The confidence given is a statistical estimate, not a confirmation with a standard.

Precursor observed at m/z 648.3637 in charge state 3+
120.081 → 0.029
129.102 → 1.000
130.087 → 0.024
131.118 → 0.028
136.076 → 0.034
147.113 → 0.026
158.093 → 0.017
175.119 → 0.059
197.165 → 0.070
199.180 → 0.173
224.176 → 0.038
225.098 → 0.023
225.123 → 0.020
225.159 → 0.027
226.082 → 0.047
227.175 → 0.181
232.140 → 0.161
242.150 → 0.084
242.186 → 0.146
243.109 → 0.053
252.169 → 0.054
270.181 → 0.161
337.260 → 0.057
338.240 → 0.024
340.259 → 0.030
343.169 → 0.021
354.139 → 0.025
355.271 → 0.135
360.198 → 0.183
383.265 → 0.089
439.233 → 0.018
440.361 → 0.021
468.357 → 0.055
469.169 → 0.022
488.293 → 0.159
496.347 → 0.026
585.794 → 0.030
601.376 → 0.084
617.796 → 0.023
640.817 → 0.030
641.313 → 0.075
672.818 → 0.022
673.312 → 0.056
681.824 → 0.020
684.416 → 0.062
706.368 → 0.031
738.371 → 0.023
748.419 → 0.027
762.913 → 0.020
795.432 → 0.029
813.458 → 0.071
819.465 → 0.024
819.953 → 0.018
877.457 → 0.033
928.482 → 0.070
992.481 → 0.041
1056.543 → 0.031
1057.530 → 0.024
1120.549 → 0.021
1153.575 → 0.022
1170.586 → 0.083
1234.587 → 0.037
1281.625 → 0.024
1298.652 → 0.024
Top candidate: IKLLIQNQDEM[+15.9949]IKQGR - very strong, 98%
Mods: oxidation on M11
Monoisotopic mass: 1942.0670 Da
Error: +1.2 ppm
Neutral mass: 1942.069 Da
Identified fragments: y1 at 175.119; y2 at 232.140; y3 at 360.198; y4 at 488.293; y5 at 601.376; y6 at 748.419; y7 at 877.457; y7 2+ at 439.233; y8 at 992.481; y9 at 1120.549; y10 at 1234.587; y10 2+ at 617.796; y11 2+ at 681.824; y12 2+ at 738.371; b2 at 242.186; b3 at 355.271; b4 at 468.357; y1-NH3 at 158.093; y3-NH3 at 343.169; y6-CH4SO at 684.416; y7-CH4SO at 813.458; y8-CH4SO at 928.482; y9-CH4SO at 1056.543; y10-CH4SO at 1170.586; y10-CH4SO 2+ at 585.794; y11-CH4SO at 1298.652; y11-H2O 2+ at 672.818; y11-NH3 2+ at 673.312; y12-CH4SO 2+ at 706.368; b2-H2O at 224.176; b2-NH3 at 225.159; b3-H2O at 337.260; b3-NH3 at 338.240; a4 at 440.361; internal LLI at 340.259

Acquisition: Cleaved with trypsin. Note that the data were acquired on Q Exactive with HCD fragmentation.